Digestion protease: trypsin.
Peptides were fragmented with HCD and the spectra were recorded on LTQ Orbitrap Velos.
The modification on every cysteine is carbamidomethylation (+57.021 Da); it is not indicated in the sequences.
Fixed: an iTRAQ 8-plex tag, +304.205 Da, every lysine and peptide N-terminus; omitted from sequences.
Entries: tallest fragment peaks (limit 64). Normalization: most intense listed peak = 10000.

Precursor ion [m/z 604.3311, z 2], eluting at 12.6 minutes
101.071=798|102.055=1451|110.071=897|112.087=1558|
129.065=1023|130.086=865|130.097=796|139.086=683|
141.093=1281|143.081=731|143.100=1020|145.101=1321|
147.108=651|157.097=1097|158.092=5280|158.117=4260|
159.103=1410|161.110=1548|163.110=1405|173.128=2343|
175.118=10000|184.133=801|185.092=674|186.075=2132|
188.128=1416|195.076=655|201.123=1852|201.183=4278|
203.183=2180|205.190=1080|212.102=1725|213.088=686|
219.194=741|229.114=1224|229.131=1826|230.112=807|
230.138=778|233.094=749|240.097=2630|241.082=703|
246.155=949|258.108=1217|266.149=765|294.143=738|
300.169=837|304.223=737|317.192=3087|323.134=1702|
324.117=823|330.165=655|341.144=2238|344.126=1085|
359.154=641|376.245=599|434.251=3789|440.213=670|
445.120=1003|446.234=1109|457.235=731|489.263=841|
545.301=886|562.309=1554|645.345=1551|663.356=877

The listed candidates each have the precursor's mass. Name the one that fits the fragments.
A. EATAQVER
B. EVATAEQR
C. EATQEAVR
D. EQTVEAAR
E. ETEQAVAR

D, peptide EQTVEAAR. Matching b and y ions: 3 for A, 2 for B, 2 for C, 8 for D and 3 for E.

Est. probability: 99%
Interpreted peaks: y1 = 175.12; y2 = 246.16; y3 = 317.19; y4 = 446.23; y5 = 545.30; b1 = 434.25; b2 = 562.31; b3 = 663.36; y1-NH3 = 158.09; y2-NH3 = 229.13; y3-NH3 = 300.17; b3-H2O = 645.35; int. TVE = 330.17; imm Q = 101.07; imm E = 102.06; imm R-NH3 = 112.09